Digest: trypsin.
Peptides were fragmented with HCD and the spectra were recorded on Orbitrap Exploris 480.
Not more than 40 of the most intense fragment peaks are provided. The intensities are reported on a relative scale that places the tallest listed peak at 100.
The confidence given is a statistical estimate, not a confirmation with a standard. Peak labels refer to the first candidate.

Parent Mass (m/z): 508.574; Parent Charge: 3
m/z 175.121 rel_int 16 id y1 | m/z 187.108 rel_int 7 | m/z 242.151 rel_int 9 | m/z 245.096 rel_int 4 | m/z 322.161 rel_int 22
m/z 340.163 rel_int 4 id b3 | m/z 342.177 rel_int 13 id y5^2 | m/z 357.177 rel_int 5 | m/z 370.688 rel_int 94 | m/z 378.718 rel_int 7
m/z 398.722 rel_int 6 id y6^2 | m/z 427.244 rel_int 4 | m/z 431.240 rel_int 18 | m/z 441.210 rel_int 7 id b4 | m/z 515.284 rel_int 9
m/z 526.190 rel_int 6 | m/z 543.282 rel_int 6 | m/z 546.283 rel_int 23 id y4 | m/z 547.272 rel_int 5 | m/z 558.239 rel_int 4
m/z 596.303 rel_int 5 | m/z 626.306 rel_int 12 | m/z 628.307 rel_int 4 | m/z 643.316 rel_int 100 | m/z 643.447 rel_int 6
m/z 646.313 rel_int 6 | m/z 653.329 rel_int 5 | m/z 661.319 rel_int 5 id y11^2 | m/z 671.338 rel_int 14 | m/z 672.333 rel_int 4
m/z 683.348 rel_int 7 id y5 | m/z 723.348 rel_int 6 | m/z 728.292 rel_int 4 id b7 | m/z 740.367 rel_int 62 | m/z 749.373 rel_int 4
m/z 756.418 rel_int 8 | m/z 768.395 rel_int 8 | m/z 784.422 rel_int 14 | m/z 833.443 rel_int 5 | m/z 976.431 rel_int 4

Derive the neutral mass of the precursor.
Evaluating 3 × (m/z − 1.00728) gives 1522.700 Da.

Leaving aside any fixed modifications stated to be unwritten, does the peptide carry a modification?
None to report.

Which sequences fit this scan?
TTHTDGDIHELER - secure

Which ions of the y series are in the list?
y1, y4, y5, y6 and y11.

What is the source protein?
Nuclear transcription factor, X-box binding-like 1 (Nfxl1, E9Q8I7), residues 139 to 151.

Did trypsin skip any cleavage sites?
None were missed.